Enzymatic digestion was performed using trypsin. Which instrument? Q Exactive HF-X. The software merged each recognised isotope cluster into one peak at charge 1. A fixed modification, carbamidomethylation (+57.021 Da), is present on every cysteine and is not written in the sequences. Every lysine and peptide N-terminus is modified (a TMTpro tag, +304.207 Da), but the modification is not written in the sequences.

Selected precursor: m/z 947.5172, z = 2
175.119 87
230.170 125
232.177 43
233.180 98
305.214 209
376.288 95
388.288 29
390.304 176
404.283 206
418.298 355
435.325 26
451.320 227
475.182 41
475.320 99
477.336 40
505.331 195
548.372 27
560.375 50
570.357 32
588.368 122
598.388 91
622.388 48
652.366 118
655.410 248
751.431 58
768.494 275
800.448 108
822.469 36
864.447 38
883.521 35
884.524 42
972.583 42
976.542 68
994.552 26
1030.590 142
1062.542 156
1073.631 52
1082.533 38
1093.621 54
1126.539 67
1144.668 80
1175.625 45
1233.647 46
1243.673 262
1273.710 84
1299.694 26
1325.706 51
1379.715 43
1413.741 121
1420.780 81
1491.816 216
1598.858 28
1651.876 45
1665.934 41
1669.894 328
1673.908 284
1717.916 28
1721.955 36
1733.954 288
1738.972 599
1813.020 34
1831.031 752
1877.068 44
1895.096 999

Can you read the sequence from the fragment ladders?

The precursor, m/z 947.5172 with charge state 2+, has neutral mass 1893.020 Da.

Series: y; read from: C-terminus; start: water plus a proton (19.018):
y1 451.320: +432.302 = K(+304.21)
y2 598.388: +147.068 = F
y3 655.410: +57.022 = G
y4 768.494: +113.084 = L/I
y5 883.521: +115.027 = D
y6 1030.590: +147.069 = F
The whole peptide (MH+) lies 863.44 above the last y ion, matching residues left unassigned

b series read N-terminus first; origin at a proton (1.007):
b1 418.298: +417.291 = L/I with the terminal +304.21
b2 505.331: +87.033 = S
b3 652.366: +147.035 = M(+15.99)
b5 864.447: +212.081 = a mass that would fit D + P
b7 1126.539: +262.092 = a mass that would fit D + F, or M + M

That gives LSM(ox)[212.081]FDLGFK; these steps do not settle the rest. Any L could be I.

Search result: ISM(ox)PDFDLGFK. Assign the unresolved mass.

Gap 212.081 -> PD (212.080)
Its calculated mass is 1893.020 Da, and the precursor gives 1893.020.

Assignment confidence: 99%
Peak annotations: {"intact tag": 305.214, "a1": 390.304, "b1": 418.298, "y1": 451.320, "int. PDFD": 475.182, "a2": 477.336, "b2": 505.331, "b3-CH4SO": 588.368, "y2": 598.388, "b3": 652.366, "y3": 655.410, "y4": 768.494, "b5-CH4SO": 800.448, "b5": 864.447, "y5": 883.521, "y6": 1030.590, "b7-CH4SO": 1062.542, "b7": 1126.539, "b8-CH4SO": 1175.625, "y9-CH4SO": 1325.706, "b10-CH4SO": 1379.715}